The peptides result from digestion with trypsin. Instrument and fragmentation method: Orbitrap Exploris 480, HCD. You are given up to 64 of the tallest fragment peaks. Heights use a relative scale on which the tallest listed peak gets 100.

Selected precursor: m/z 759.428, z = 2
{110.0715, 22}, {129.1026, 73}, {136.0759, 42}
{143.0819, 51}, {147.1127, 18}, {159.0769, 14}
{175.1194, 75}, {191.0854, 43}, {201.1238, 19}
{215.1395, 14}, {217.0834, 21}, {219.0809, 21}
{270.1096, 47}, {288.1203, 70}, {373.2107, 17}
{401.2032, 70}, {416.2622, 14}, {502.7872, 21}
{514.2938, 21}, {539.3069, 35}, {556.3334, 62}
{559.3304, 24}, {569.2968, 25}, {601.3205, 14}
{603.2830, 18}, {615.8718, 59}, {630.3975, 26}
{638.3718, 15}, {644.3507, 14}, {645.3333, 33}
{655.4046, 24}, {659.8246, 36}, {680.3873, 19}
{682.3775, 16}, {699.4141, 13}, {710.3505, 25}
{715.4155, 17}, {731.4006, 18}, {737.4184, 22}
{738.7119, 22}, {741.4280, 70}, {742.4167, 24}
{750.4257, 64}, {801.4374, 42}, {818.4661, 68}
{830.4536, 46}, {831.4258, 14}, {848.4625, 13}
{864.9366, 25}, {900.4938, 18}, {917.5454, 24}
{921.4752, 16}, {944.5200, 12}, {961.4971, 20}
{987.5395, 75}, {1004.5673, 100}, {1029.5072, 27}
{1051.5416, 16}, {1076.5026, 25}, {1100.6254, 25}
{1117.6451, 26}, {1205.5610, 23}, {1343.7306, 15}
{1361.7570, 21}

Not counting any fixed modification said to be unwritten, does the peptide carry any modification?
Modifications to report: none.

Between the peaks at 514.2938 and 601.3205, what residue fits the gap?
A residue mass of 87.0320, that of serine (S), matches the observed gap of 87.0267.

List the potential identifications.
GTELISVYVPAGRR [very high]

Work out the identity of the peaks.
y1+ 175.1194, y5+ 556.3334, y6+ 655.4046, y7+ 818.4661, y9+ 1004.5673, y9++ 502.7872, y10+ 1117.6451, y10++ 559.3304, y11++ 615.8718, y12++ 680.3873, b2+ 159.0769, b3+ 288.1203, b4+ 401.2032, b5+ 514.2938, b6+ 601.3205, b13+ 1343.7306, y5-NH3+ 539.3069, y6-NH3+ 638.3718, y7-NH3+ 801.4374, y9-NH3+ 987.5395, y10-NH3+ 1100.6254, b3-H2O+ 270.1096, b7-H2O+ 682.3775, b9-H2O+ 944.5200, a4+ 373.2107, p-H2O++ 750.4257, internal IS 201.1238, immonium Y 136.0759

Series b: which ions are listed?
b2, b3, b4, b5, b6 and b13.

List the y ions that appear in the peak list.
y1, y5, y6, y7, y9, y10, y11 and y12.

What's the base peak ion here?
Peak at m/z 1004.5673, assigned y9+: the last 9 residues (SVYVPAGRR), charge 1+.